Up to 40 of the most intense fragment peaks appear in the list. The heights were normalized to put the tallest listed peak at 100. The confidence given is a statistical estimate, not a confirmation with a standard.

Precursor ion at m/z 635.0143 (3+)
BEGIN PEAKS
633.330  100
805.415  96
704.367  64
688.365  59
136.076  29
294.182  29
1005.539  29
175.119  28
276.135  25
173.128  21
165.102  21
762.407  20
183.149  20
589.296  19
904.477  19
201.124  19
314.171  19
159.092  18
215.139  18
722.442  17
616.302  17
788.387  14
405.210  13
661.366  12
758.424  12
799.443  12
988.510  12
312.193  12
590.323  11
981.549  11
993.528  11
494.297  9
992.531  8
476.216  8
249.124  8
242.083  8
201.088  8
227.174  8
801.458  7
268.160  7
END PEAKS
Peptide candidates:
#1 FQAEIVPLTVTAGK(carb)TER, 90%
Theoretical neutral mass: 1902.0211 Da | Error: -0.0 ppm | Explained intensity: 73% | Bond coverage: 11 of 16 | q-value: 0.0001 | Order taken from the database: F1-Q2, A3-E4, P7-L8, G13-K14, T15-E16
Fragment matches: {"173.128": "internal-TV-CO", "175.119": "y1", "201.088": "internal-AE", "201.124": "internal-TV", "215.139": "internal-LT", "276.135": "b2", "294.182": "internal-PLT-H2O", "312.193": "internal-PLT", "314.171": "internal-AEI", "405.210": "y3", "476.216": "b4", "589.296": "b5", "616.302": "y5-NH3", "633.330": "y5", "688.365": "b6", "704.367": "y6", "788.387": "y7-NH3", "805.415": "y7", "904.477": "y8", "981.549": "b9-H2O", "988.510": "y9-NH3", "1005.539": "y9"}

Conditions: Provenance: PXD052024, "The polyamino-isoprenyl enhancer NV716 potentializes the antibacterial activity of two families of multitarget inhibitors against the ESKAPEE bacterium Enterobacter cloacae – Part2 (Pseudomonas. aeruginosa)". Organism(s): Pseudomonas aeruginosa BWHPSA046. Sample details: strain: PAO1; material: total cell lysate; extract: streptavidin enrichment of desthiobiotin-clicked proteins. Proteins were proteolysed with trypsin. Instrument of acquisition: Q Exactive Plus. Fragment m/z values are singly charged equivalents where a charge could be assigned, and as recorded otherwise.